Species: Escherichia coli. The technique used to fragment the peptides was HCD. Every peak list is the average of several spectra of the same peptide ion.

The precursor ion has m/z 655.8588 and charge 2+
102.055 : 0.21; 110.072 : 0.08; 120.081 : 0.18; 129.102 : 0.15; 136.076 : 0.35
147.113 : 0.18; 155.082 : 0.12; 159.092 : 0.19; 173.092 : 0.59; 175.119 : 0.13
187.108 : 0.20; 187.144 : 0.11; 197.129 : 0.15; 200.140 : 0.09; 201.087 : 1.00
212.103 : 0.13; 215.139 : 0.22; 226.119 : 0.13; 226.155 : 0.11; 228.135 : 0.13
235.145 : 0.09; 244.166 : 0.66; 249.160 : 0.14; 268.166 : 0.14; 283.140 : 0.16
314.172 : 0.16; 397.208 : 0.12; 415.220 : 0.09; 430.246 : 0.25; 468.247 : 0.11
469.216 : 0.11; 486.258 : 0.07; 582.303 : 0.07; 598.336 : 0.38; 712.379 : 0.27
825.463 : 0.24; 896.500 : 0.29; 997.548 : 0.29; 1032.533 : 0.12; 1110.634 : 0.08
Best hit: AELTAINPAWPK (prob. 99%)
PTMs: none
Chemical formula: C61H95N15O17
Source protein: Uncharacterized protein YphG (yphG, P76585)
Organism: Escherichia coli
Order taken from the database: A1-E2, P8-A9
Peak annotations:
- 147.113: y1
- 244.166: y2
- 430.246: y3
- 598.336: y5
- 712.379: y6
- 825.463: y7
- 896.500: y8
- 997.548: y9
- 1110.634: y10
- 201.087: b2
- 314.172: b3
- 415.220: b4
- 486.258: b5
- 129.102: y1-H2O
- 226.155: y2-H2O
- 397.208: b4-H2O
- 468.247: b5-H2O
- 173.092: a2
- 187.144: int(LT-CO)
- 197.129: int(LT-H2O)
- 200.140: int(IN-CO)
- 212.103: int(NP)
- 215.139: int(LT)
- 228.135: int(IN)
- 283.140: int(NPA)
- 469.216: int(NPAW)
- 102.055: E immonium
- 159.092: W immonium